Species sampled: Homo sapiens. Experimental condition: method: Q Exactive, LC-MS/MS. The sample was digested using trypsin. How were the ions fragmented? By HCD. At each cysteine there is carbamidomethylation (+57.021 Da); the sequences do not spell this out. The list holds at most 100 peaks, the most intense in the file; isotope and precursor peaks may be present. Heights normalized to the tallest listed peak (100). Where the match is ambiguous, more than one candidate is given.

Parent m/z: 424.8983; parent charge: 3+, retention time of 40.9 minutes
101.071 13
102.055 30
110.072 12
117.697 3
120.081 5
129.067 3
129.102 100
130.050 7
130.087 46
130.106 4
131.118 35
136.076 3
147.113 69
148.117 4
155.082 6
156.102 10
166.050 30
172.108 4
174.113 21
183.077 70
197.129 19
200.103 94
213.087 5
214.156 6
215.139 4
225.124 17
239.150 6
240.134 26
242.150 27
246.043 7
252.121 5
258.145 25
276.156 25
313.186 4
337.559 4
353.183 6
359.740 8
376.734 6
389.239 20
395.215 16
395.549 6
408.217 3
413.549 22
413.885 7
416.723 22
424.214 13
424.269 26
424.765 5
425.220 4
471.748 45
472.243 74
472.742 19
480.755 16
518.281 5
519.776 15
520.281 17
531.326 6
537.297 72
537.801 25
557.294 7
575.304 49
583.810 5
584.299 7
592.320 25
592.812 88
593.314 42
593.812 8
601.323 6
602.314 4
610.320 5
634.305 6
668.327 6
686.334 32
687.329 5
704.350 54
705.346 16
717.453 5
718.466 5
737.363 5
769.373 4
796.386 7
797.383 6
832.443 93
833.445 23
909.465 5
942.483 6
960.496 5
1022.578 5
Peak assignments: 147.113 [y1 +K], 276.156 [y2 +E], 389.239 [y3 +L], 518.281 [y4 +E], 575.304 [y5 +G], 704.350 [y6 +E], 832.443 [y7 +K], 416.723 [y7(2+)], 960.496 [y8 +Q], 480.755 [y8(2+)], 537.297 [y9(2+) +L], 601.323 [y10(2+) +Q], 200.103 [b2 +AQ], 313.186 [b3 +L], 129.102 [y1-H2O], 130.087 [y1-NH3], 258.145 [y2-H2O], 557.294 [y5-H2O], 686.334 [y6-H2O], 687.329 [y6-NH3], 408.217 [y7-NH3(2+)], 942.483 [y8-H2O], 471.748 [y8-H2O(2+)], 472.243 [y8-NH3(2+)], 592.320 [y10-H2O(2+)], 592.812 [y10-NH3(2+)], 183.077 [b2-NH3], 172.108 [a2], 214.156 [internal QL-CO], 242.150 [internal QL], 101.071 [imm. Q], 102.055 [imm. E], 130.106 [y1-H2O isotope], 148.117 [y1 isotope], 472.742 [y8-NH3(2+) isotope], 537.801 [y9(2+) isotope], 593.314 [y10-NH3(2+) isotope], 593.812 [y10-NH3(2+) 2nd isotope], 705.346 [y6 isotope], 833.445 [y7 isotope]
Ranking:
* AQLQKEGELEK, 0.99
Formula: C54H93N15O20; Precursor mass error: +0.7 ppm; Matched intensity: 73%; Cleavages seen: 10 of 10; Residues the ladder does not order: none